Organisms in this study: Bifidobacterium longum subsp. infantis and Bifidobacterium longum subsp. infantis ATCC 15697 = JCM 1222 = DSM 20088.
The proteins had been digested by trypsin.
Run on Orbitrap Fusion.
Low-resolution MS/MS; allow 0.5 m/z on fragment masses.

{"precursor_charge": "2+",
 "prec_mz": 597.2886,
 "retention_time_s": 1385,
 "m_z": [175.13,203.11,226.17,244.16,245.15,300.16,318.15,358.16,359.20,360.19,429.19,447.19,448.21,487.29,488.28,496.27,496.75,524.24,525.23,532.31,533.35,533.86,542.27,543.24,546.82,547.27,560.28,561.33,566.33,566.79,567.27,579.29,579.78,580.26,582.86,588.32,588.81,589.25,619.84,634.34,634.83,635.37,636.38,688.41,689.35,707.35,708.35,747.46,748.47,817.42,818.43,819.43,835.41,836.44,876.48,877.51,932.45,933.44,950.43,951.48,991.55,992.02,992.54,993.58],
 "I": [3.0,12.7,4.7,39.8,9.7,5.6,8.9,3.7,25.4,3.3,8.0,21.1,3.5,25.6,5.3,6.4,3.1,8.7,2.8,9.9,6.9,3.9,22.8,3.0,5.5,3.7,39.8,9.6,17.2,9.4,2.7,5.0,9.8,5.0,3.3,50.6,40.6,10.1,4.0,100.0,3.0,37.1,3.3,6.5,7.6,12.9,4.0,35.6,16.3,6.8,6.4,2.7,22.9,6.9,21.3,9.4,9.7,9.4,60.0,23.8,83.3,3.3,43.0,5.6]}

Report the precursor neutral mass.
M = (m/z − 1.00728) × 2 = 1192.563 Da.

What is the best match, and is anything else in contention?
TTDEIFQDPK
Match probability: 99%

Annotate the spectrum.
634.34 y5+ | 991.55 y8+ | 950.43 b8+ | 588.32 p-H2O++ | 244.16 y2+ | 560.28 b5+ | 747.46 y6+ | 487.29 y4+ | 359.20 y3+ | 951.48 b8+ isotope | 835.41 b7+ | 542.27 b5-H2O+ | 876.48 y7+ | 447.19 b4+ | 748.47 y6+ isotope | 707.35 b6+ | 203.11 b2+ | 532.31 a5+ | 932.45 b8-H2O+ | 561.33 b5+ isotope | 877.51 y7+ isotope | 318.15 b3+ | 429.19 b4-H2O+ | 689.35 b6-H2O+ | 836.44 b7+ isotope | 817.42 b7-H2O+ | 496.27 y8++ | 300.16 b3-H2O+ | 546.82 y9++ | 488.28 y4+ isotope | 226.17 y2-H2O+ | 708.35 b6+ isotope | 448.21 b4+ isotope | 360.19 y3+ isotope | 543.24 b5-H2O+ isotope | 175.13 a2+

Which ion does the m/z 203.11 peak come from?
At m/z 203.11: b2+, corresponding to the first 2 residues (TT), charge 1+.

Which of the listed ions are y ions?
y2, y3, y4, y5, y6, y7, y8 and y9.

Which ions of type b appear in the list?
b2, b3, b4, b5, b6, b7 and b8.

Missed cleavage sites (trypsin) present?
No site was missed.